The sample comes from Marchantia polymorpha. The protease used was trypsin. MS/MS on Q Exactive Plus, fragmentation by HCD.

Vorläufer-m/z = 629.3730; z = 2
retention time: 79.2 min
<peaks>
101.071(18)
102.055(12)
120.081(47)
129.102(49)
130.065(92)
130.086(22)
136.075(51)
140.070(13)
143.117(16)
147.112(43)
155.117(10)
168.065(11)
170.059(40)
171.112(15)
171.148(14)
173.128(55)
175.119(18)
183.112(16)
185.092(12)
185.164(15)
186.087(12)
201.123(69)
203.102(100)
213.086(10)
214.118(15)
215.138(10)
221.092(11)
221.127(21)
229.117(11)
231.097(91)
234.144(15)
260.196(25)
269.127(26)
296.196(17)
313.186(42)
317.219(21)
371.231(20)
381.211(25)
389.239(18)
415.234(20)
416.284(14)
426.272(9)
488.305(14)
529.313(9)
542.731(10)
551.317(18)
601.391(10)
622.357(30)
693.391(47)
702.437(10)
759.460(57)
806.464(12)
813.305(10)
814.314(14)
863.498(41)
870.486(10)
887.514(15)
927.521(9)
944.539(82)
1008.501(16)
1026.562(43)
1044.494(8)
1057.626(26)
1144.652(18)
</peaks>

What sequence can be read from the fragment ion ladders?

The neutral mass is 1256.731 Da for the 2+ precursor at m/z 629.3730.

y-ion series, C-terminus onward, starting at 19.018 (water plus a proton):
y1 147.112: +128.094 = K
y2 260.196: +113.084 = L/I
y3 389.239: +129.043 = E
y4 488.305: +99.066 = V
y5 601.391: +113.086 = L/I
y6 702.437: +101.046 = T
y7 759.460: +57.023 = G
y8 887.514: +128.054 = Q
y9 944.539: +57.025 = G
y10 1057.626: +113.087 = L/I
y11 1144.652: +87.026 = S
End of the y ladder to MH+: 113.09 = L/I

b ions, from the N-terminus, starting at a proton (1.007):
b2 201.123: +200.116 = tentatively L/I + S, or T + V, order unknown
b4 371.231: +170.108 = tentatively A + V, or G + L/I, order unknown

LSLGQGTLVELK, calculated mass 1256.734 Da, is the peptide that was matched. Caveat: nothing in these steps tells L from I.

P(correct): 99%
Marked peaks: y1 (147.112); y2 (260.196); y3 (389.239); y4 (488.305); y5 (601.391); y6 (702.437); y7 (759.460); y8 (887.514); y9 (944.539); y10 (1057.626); y10++ (529.313); y11 (1144.652); b2 (201.123); b4 (371.231); y1-H2O (129.102); y1-NH3 (130.086); y8-NH3 (870.486); y9-NH3 (927.521); b2-H2O (183.112); b3-H2O (296.196); a2 (173.128); Q immonium (101.071); E immonium (102.055)
Probably co-isolated: TEYGLAAGIFSK, 2+, precursor 628.83. Ions: b2 (231.097); y2 (234.144); y3 (381.211); y5 (551.317); y6 (622.357); y7 (693.391); y9 (863.498); y10 (1026.562)